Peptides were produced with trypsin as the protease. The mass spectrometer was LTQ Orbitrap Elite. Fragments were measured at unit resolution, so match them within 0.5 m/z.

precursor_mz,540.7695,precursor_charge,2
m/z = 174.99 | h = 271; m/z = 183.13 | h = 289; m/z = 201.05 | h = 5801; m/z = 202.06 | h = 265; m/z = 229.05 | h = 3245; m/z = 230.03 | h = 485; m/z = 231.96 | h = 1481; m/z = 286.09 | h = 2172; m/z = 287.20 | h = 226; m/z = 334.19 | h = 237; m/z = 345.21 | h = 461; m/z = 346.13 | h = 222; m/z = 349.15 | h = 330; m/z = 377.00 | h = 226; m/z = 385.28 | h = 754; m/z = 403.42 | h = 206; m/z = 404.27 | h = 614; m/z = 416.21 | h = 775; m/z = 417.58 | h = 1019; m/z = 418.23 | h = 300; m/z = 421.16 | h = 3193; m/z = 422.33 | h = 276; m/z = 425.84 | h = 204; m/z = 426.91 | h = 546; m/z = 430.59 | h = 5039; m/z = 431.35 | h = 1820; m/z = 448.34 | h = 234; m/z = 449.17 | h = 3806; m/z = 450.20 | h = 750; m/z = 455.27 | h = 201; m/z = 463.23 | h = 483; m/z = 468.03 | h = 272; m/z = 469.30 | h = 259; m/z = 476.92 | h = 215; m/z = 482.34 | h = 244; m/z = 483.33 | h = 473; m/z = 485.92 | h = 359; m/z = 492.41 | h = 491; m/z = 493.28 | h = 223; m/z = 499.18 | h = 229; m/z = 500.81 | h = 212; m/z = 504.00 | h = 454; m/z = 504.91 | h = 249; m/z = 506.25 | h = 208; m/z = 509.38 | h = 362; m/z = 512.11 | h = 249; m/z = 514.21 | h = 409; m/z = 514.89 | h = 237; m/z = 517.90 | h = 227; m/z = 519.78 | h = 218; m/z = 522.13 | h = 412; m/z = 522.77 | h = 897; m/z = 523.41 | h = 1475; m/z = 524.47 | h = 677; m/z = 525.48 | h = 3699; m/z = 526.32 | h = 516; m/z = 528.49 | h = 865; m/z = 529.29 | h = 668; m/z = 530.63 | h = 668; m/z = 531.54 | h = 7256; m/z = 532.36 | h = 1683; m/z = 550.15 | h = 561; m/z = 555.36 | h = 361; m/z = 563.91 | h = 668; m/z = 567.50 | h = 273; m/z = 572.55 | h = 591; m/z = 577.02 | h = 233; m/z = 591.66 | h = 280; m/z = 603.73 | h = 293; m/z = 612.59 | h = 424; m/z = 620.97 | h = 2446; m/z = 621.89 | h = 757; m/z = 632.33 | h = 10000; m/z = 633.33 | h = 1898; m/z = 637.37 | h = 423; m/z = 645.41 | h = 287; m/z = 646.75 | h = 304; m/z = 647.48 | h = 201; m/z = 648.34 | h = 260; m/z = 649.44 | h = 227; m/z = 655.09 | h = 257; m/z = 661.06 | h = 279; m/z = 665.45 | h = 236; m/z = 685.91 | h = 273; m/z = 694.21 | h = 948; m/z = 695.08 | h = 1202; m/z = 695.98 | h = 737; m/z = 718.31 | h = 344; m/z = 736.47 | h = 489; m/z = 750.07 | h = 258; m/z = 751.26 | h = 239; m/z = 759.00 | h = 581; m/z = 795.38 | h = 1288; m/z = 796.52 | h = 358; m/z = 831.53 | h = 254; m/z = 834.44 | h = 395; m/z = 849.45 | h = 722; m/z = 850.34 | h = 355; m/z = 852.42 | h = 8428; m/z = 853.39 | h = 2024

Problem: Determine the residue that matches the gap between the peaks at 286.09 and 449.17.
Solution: Peak-to-peak difference 163.08; matches tyrosine (Y), residue mass 163.06.

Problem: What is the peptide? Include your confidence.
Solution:
  DLGYTDALGR, 0.99

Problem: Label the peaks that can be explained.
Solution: 174.99 -> y1 | 231.96 -> y2 | 345.21 -> y3 | 416.21 -> y4 | 632.33 -> y6 | 795.38 -> y7 | 852.42 -> y8 | 229.05 -> b2 | 286.09 -> b3 | 449.17 -> b4 | 550.15 -> b5 | 849.45 -> b8 | 514.21 -> y5-17 | 718.31 -> b7-18 | 201.05 -> a2 | 421.16 -> a4 | 531.54 -> precursor-18^2 | 450.20 -> b4+i | 633.33 -> y6+i | 796.52 -> y7+i | 850.34 -> b8+i | 853.39 -> y8+i

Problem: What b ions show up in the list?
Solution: b2, b3, b4, b5 and b8.

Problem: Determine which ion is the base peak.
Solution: Identity of m/z 632.33: y6 - the last 6 residues (TDALGR), charge 1+.